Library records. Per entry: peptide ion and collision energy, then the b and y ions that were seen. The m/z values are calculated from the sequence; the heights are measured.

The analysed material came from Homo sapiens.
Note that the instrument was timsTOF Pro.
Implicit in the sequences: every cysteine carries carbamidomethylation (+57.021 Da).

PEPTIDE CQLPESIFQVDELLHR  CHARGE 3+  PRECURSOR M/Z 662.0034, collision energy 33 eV
402.181	100 (b3)
782.416	75 (y6)
289.096	70 (b2)
715.308	61 (b6)
828.392	60 (b7)
791.915	51 (y13²⁺)
667.389	49 (y5)
441.246	49 (y7²⁺)
848.457	48 (y14²⁺)
578.809	43 (y9²⁺)
628.276	43 (b5)
425.262	37 (y3)
1356.727	35 (y11)
538.346	34 (y4)
1009.543	33 (y8)
1269.695	32 (y10)
881.484	28 (y7)
1156.611	25 (y9)
743.388	24 (y12²⁺)
505.275	22 (y8²⁺)
635.351	20 (y10²⁺)
499.233	18 (b4)
678.867	15 (y11²⁺)
975.460	9 (b8)
312.178	8 (y2)

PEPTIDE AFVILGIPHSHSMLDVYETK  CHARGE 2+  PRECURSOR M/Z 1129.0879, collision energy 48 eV
318.181	100 (b3)
601.371	88 (b6)
754.362	43 (y6)
1085.518	36 (y9)
540.266	34 (y4)

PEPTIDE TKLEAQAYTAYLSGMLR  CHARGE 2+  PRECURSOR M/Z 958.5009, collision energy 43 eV
419.243	100 (y3)
343.234	86 (b3)
543.314	80 (b5)
476.265	67 (y4)
839.444	60 (y7)
472.277	56 (b4)
563.297	53 (y5)
1011.529	48 (y9)
1444.725	42 (y13)
1174.593	36 (y10)
905.473	32 (b8)
1373.688	28 (y12)
676.381	27 (y6)
1245.630	27 (y11)
910.482	26 (y8)
288.203	24 (y2)
671.372	24 (b6)
230.150	12 (b2)
742.409	11 (b7)

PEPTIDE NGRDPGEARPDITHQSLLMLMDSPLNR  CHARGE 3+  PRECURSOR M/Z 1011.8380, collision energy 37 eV
953.455	100 (b9)
1076.523	57 (y9)
443.200	49 (b4)
583.271	44 (b11²⁺)
1296.157	36 (y23²⁺)
499.299	36 (y4)
1154.599	32 (y20²⁺)
1224.592	31 (b22²⁺)
726.317	30 (b7)
586.331	16 (y5)
1041.030	10 (y18²⁺)
1050.508	7 (b10)

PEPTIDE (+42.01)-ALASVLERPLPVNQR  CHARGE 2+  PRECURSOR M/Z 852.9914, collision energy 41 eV
385.208	100 (b4)
823.478	73 (y7)
298.176	67 (b3)
484.277	46 (b5)
726.403	38 (b7)
613.342	33 (y5)
227.139	31 (b2)
303.178	28 (y2)
597.361	23 (b6)
1092.641	13 (b10)
882.504	12 (b8)
1108.622	12 (y9)

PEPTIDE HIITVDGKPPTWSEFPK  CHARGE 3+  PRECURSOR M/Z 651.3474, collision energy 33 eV
544.774	100 (y9²⁺)
679.377	40 (b6)
251.150	39 (b2)
851.446	32 (y15²⁺)
364.234	30 (b3)
793.388	30 (y6)
481.277	26 (b9²⁺)
1088.541	26 (y9)
991.488	25 (y8)
864.494	23 (b8)
465.282	22 (b4)
580.327	20 (b11²⁺)
1273.658	19 (y11)
607.309	18 (y5)
244.166	16 (y2)
496.248	16 (y8²⁺)
520.277	16 (y4)
637.332	16 (y11²⁺)
854.938	16 (b15²⁺)
907.988	16 (y16²⁺)
894.436	15 (y7)
694.846	14 (y12²⁺)
564.350	14 (b5)
736.399	13 (b7)
781.404	13 (b14²⁺)
391.234	13 (y3)
794.904	10 (y14²⁺)
744.380	9 (y13²⁺)
608.822	9 (y10²⁺)
1388.684	7 (y12)
1701.885	3 (y15)

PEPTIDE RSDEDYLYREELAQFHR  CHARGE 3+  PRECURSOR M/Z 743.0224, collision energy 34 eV
603.237	100 (b5)
812.915	54 (y12²⁺)
244.140	45 (b2)
658.342	42 (y5)
359.167	39 (b3)
884.910	38 (b14²⁺)
728.821	34 (b11²⁺)
870.429	34 (y13²⁺)
664.299	30 (b10²⁺)
958.445	26 (b15²⁺)
1029.511	26 (y8)
820.881	25 (b13²⁺)
1035.979	25 (y16²⁺)
459.246	24 (y3)
771.426	22 (y6)
1026.974	21 (b16²⁺)
934.950	20 (y14²⁺)
312.178	20 (y2)
674.841	19 (y10²⁺)
785.363	18 (b12²⁺)
879.384	18 (b7)
593.310	17 (y9²⁺)
599.778	16 (b9²⁺)
488.210	7 (b4)
587.305	7 (y4)

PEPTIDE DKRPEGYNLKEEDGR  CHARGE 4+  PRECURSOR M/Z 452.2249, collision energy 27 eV
605.253	100 (y5)
733.348	51 (y6)
476.210	48 (y4)
423.719	45 (y7²⁺)
400.230	40 (b3)
537.272	37 (b9²⁺)
480.730	33 (b8²⁺)
683.347	27 (b6)
626.326	25 (b5)
232.140	24 (y2)
703.831	23 (y12²⁺)
562.273	23 (y9²⁺)
665.841	23 (b11²⁺)
846.432	21 (y7)
960.453	20 (b8)
846.410	19 (b7)
423.709	18 (b7²⁺)
816.387	17 (b14²⁺)
347.167	15 (y3)
480.741	15 (y8²⁺)
655.305	10 (y11²⁺)
367.177	5 (y6²⁺)
960.474	5 (y8)

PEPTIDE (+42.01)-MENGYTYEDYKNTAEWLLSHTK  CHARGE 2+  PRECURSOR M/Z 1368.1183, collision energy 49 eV
385.219	100 (y3)
248.160	97 (y2)
637.229	86 (b5)
474.165	79 (b4)
901.340	79 (b7)
1013.541	75 (y8)
472.251	40 (y4)
1030.382	24 (b8)
698.420	17 (y6)
1084.579	17 (y9)
738.276	16 (b6)

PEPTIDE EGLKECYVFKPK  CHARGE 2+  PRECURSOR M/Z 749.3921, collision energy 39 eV
244.166	100 (y2)
1311.713	47 (y10)
372.261	43 (y3)
781.461	41 (y6)
618.397	36 (y5)
1254.619	35 (b10)
519.329	35 (y4)
1070.534	34 (y8)
979.455	28 (b8)
557.293	23 (b5)
880.387	22 (b7)
941.491	22 (y7)
1126.524	22 (b9)
717.324	9 (b6)

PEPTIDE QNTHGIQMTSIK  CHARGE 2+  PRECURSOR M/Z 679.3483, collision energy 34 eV
579.317	100 (y5)
260.197	88 (y2)
344.156	74 (b3)
1014.540	69 (y9)
877.481	62 (y8)
707.376	54 (y6)
1098.500	37 (b10)
820.460	32 (y7)
448.277	31 (y4)
481.215	30 (b4)
243.109	27 (b2)
347.229	27 (y3)
1011.468	27 (b9)
538.237	26 (b5)
910.420	26 (b8)
651.321	19 (b6)
779.379	15 (b7)